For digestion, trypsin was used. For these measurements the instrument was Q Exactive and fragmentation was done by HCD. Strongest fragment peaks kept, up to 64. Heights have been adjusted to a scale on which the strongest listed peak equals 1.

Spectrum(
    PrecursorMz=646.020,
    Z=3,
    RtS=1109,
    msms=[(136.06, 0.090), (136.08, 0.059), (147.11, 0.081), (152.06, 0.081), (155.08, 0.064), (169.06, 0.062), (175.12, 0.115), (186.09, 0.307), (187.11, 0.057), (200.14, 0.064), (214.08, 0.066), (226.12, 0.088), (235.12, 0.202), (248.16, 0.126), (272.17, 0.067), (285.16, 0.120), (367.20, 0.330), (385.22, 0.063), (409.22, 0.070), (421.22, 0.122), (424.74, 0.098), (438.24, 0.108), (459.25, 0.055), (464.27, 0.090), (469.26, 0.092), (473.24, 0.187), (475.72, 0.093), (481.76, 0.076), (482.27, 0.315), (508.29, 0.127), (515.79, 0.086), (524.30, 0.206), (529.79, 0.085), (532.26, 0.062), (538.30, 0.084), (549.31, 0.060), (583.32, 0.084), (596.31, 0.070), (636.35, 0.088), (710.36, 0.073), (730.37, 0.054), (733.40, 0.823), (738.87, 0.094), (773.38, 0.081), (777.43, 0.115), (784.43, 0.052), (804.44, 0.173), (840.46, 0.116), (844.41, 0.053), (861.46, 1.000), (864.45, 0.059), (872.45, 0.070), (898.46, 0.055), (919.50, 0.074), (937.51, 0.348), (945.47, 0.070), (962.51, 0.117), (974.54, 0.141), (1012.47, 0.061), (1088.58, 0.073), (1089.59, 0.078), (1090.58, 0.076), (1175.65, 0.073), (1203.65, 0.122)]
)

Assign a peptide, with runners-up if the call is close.
#1 RTYKVEANIGAPQVAYR [99%]

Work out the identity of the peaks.
- 136.08: imm. Y
- 175.12: y1
- 186.09: internal-AN
- 226.12: internal-PQ
- 285.16: internal-NIG
- 367.20: y6++
- 409.22: y3
- 421.22: b3
- 424.74: b7++
- 473.24: b8-NH3++
- 481.76: b8++
- 508.29: y4
- 529.79: b9-NH3++
- 538.30: b9++
- 549.31: b4
- 636.35: y5
- 733.40: y6
- 777.43: b6
- 804.44: y7
- 861.46: y8
- 945.47: b8-NH3
- 962.51: b8
- 974.54: y9
- 1088.58: y10
- 1089.59: y10 13C
- 1175.65: a11
- 1203.65: b11